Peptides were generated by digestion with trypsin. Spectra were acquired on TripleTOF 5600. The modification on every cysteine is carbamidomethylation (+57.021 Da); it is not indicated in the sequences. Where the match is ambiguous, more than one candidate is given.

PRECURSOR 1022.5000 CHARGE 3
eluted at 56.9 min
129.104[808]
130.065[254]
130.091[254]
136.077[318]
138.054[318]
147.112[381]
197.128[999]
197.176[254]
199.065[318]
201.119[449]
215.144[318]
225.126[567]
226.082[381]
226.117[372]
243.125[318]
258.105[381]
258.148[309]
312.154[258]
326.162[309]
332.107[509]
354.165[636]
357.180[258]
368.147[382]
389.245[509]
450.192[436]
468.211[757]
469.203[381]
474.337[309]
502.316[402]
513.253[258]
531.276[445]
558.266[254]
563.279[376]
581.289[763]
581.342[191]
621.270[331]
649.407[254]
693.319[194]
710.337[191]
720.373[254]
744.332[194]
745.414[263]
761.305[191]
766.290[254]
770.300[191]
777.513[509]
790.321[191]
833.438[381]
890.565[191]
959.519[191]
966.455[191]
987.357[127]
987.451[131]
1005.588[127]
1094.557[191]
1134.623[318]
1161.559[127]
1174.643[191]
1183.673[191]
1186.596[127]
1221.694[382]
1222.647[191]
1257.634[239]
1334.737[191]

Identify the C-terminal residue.
That is lysine (K).

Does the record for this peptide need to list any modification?
Modified: yes (cyclisation to pyroglutamate on the N-terminus).

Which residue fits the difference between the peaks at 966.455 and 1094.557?
The observed gap, 128.102, agrees with the residue mass of lysine (K), 128.095.

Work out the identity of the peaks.
y_1-H2O = 129.104; immonium Y = 136.077; y_1 = 147.112; a_2 = 197.128; b_2 = 225.126; y_2-H2O = 258.148; int. SED = 332.107; b_3 = 354.165; y_3 = 389.245; b_4-H2O = 450.192; b_4 = 468.211; y_4 = 502.316; b_5-H2O = 563.279; b_5 = 581.289; b_6-NH3 = 693.319; b_6 = 710.337; b_12++ = 744.332; y_7 = 890.565; b_8 = 966.455; y_8 = 1005.588; b_9 = 1094.557; y_9 = 1134.623; y_10 = 1221.694; b_10 = 1257.634; y_11 = 1334.737

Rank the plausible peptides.
[Gln->pyro-Glu]-QLENLEQQKYDDEDISEDIKFLLEK
How sure: 99%

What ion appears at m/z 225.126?
Peak m/z 225.126 -> b_2: the first 2 residues (QL), charge 1+.

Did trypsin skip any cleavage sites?
Cleavage did not occur after K9 and K20; the total is 2.

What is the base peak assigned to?
The peak at m/z 197.128 is assigned to a_2, which represents the first 2 residues (QL), charge 1+, minus CO.